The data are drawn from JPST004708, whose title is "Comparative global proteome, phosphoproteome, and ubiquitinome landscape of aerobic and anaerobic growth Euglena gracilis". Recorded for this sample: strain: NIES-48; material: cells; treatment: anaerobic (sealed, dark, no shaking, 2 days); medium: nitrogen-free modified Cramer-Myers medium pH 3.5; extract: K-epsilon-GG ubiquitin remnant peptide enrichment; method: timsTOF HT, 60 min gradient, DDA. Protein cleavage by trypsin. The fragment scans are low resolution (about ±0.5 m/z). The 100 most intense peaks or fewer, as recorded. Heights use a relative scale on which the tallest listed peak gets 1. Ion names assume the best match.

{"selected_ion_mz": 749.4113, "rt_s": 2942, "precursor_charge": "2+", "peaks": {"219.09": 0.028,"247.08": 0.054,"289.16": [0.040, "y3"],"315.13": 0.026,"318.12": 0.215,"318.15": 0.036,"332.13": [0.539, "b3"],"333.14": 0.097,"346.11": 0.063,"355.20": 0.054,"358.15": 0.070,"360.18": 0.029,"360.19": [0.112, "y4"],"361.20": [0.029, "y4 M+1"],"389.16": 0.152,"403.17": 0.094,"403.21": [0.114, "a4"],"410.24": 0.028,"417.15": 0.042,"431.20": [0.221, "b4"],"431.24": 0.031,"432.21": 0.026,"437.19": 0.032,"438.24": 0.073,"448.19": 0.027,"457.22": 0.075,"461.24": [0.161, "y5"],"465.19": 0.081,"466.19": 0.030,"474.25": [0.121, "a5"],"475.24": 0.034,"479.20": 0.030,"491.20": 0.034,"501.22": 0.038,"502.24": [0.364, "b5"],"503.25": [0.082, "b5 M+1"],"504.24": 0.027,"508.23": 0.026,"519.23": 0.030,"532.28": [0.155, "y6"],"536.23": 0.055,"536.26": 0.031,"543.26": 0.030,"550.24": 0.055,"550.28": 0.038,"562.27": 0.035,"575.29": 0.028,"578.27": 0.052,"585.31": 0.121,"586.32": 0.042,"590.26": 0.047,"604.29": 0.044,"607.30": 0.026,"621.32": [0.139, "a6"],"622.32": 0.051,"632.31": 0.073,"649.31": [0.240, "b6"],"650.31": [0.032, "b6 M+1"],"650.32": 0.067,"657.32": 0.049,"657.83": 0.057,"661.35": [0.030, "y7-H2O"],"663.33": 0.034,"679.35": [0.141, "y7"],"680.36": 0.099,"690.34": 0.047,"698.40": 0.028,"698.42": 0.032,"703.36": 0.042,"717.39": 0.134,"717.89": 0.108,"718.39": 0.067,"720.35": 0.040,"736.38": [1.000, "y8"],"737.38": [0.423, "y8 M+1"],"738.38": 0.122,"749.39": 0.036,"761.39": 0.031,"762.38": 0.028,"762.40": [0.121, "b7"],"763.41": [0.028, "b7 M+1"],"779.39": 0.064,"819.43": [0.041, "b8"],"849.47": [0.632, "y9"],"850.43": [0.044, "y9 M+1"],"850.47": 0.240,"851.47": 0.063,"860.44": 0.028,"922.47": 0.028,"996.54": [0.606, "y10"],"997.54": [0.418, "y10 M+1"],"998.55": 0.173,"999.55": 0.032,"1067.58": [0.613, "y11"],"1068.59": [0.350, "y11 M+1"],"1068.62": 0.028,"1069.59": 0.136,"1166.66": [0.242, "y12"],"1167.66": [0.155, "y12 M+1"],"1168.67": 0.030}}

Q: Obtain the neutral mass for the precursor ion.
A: Result 1496.808 Da; calc: (m/z − 1.00728) × 2.

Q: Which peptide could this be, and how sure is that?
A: LAM(+15.99)VAFLGFATAAAK (secure, 99%)

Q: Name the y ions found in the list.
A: y3, y4, y5, y6, y7, y8, y9, y10, y11 and y12.

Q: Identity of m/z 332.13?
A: At m/z 332.13: b3, corresponding to the first 3 residues (LAM), charge 1+.

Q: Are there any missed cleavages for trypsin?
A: Missed cleavages: none.